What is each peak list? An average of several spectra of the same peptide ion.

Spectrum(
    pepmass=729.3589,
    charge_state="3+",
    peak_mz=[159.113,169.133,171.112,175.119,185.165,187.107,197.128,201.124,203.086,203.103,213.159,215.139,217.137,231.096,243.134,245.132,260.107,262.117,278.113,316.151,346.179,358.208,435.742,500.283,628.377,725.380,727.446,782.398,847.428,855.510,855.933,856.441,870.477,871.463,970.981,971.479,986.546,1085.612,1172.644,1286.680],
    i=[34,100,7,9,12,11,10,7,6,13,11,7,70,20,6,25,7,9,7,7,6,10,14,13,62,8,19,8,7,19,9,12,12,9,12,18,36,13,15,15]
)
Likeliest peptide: LMTEFN[+0.9840]YNSVMQVPRVEK (prob. 98%)
Modified residues: deamidation on N6
Theoretical neutral mass: 2185.0548 Da
From protein: Large ribosomal subunit protein uL5 (rplE, P62399)
Order taken from the database: L1-M2, E4-N6, P14-K18
Annotation: internal-SV-CO 159.113, internal-VP-CO 169.133, internal-SV 187.107, internal-VP 197.128, internal-TE-CO 203.103, a2 217.137, internal-TE 231.096, b2 245.132, internal-MQ 260.107, internal-YN 278.113, b3 346.179, y5 628.377, y12^2 725.380, y6 727.446, y14-H2O^2 847.428, y7 855.510, y16^2 971.479, y8 986.546, y9 1085.612, y10 1172.644, y11 1286.680

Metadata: Taxonomy: Escherichia coli. Acquired with HCD fragmentation.